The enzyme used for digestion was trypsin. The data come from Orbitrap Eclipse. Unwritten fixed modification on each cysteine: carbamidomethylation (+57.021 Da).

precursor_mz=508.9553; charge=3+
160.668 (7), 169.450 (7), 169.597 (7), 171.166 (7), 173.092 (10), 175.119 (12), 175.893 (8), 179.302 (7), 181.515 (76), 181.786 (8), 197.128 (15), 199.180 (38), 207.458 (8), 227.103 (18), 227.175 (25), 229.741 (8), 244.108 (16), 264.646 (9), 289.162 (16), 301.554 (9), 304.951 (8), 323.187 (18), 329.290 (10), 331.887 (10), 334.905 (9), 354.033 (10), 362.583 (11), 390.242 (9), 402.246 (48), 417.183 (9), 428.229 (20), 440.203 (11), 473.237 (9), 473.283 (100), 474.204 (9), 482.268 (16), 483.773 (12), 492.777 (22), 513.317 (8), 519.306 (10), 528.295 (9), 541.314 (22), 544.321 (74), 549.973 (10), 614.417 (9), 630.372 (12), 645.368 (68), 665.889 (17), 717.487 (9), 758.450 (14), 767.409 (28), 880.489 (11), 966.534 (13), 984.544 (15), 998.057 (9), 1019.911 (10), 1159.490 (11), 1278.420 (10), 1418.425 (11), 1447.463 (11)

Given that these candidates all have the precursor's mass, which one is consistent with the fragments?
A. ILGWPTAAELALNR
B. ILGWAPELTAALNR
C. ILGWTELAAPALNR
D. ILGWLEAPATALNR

Candidate B: ILGWAPELTAALNR. Count of matched b and y ions: 6 for A, 15 for B, 6 for C and 9 for D.

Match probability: 0.99
Fragment matches: int. TA (173.092); y1 (175.119); a2 (199.180); int. PE (227.103); b2 (227.175); int. GW (244.108); y2 (289.162); y6^2+ (323.187); y3 (402.246); int. LGWA (428.229); y4 (473.283); y9-18^2+ (483.773); y9^2+ (492.777); a5 (513.317); y10^2+ (528.295); b5 (541.314); y5 (544.321); y6 (645.368); y7 (758.450); b7 (767.409); b8 (880.489); y9-18 (966.534); y9 (984.544)